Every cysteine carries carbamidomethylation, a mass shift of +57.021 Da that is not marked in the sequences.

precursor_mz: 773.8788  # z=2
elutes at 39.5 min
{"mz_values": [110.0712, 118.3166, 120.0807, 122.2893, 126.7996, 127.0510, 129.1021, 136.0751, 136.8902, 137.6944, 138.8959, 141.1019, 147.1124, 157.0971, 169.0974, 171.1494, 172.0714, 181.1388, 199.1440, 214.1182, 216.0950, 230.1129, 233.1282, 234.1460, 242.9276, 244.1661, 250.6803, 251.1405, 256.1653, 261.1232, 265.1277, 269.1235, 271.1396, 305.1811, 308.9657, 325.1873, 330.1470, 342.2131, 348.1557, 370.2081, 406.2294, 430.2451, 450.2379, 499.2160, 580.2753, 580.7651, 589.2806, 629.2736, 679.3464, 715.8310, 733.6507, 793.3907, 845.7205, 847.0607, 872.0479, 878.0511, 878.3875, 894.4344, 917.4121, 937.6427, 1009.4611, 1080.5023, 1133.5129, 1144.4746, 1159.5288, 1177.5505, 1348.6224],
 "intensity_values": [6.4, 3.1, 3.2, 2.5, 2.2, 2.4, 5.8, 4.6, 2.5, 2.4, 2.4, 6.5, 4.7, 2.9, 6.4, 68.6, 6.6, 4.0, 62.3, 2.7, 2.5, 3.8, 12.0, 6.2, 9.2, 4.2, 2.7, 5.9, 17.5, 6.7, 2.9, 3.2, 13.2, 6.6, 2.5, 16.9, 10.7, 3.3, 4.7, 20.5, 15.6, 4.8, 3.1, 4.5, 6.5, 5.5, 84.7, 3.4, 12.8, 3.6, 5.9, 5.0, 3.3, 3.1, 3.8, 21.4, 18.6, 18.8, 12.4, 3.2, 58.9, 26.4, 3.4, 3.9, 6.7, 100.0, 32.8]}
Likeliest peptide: VVGNPAN[+0.9840]TNCLTASK
Certainty: firm, 99%
Modified residues: deamidation on N7; Theoretical neutral mass: 1545.7457 Da; Share of listed intensity explained: 75%; Bond coverage: 12 of 14; Protein's organism: Homo sapiens; Residues the ladder does not order: C10-L11
Ions assigned: 129.1021 [y1-H2O]; 141.1019 [internal PA-CO]; 147.1124 [y1]; 157.0971 [internal VG]; 169.0974 [internal PA]; 171.1494 [a2]; 172.0714 [internal GN]; 199.1440 [b2]; 234.1460 [y2]; 256.1653 [b3]; 269.1235 [internal GNP]; 271.1396 [internal VGN]; 305.1811 [y3]; 342.2131 [a4]; 370.2081 [b4]; 406.2294 [y4]; 450.2379 [b5-NH3]; 499.2160 [internal PAN[+0.9840]TN]; 580.2753 [y11-H2O(2+)]; 580.7651 [y11-NH3(2+)]; 589.2806 [y11(2+)]; 679.3464 [y6]; 715.8310 [y14-NH3(2+)]; 793.3907 [y7]; 894.4344 [y8]; 1009.4611 [y9]; 1080.5023 [y10]; 1159.5288 [y11-H2O]; 1177.5505 [y11]; 1348.6224 [y13]

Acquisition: The sample was sourced from Homo sapiens. Fragmentation was done with HCD.